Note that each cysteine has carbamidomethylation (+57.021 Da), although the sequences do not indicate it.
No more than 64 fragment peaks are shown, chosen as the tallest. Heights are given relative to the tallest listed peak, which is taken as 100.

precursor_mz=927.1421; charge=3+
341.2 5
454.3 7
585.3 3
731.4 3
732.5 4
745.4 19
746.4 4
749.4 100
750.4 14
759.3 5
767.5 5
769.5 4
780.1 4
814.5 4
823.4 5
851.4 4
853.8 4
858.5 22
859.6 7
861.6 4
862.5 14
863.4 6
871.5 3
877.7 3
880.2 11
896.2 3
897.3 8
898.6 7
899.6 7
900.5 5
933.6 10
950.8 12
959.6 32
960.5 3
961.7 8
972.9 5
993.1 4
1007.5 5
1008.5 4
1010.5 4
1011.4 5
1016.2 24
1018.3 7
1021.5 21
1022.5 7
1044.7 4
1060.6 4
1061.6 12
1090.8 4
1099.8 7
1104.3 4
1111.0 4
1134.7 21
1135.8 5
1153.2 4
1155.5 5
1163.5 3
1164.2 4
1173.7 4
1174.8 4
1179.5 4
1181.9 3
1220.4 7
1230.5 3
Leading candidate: (fo)-GLAALQYLYLQDNNLQALPDNTFR
Estimated confidence: fairly high, 85%
Could also be: none
PTMs: formylation on the N-terminus; Calculated monoisotopic mass: 2778.3977 Da; Error: +2.4 ppm; Intensity explained: 66%; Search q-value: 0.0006; Observed mass: 2778.404 Da; Residues the ladder does not order: G1-A4, Q6-Y7, Q11-N14, P19-R24
Labelled peaks: 341.2 -> b4 | 454.3 -> b5 | 731.4 -> y6-18 | 745.4 -> b7 | 749.4 -> y6 | 750.4 -> y6+i | 858.5 -> b8 | 859.6 -> b8+i | 862.5 -> y7 | 863.4 -> y7+i | 880.2 -> y15^2 | 933.6 -> y8 | 950.8 -> b17-18^2 | 959.6 -> b17^2 | 961.7 -> y16^2 | 1016.2 -> b18^2 | 1021.5 -> b9 | 1022.5 -> b9+i | 1061.6 -> y9 | 1134.7 -> b10 | 1135.8 -> b10+i | 1174.8 -> y10

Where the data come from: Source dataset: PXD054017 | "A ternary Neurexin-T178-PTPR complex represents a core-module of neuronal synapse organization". Organisms in this study: Mus musculus and Rattus norvegicus. The sample: material: brain membrane fraction; treatment: affinity purification with anti-RTN4R; method: Orbitrap Elite, CID top10. The protease here was trypsin. Low-resolution MS/MS; allow 0.5 m/z on fragment masses.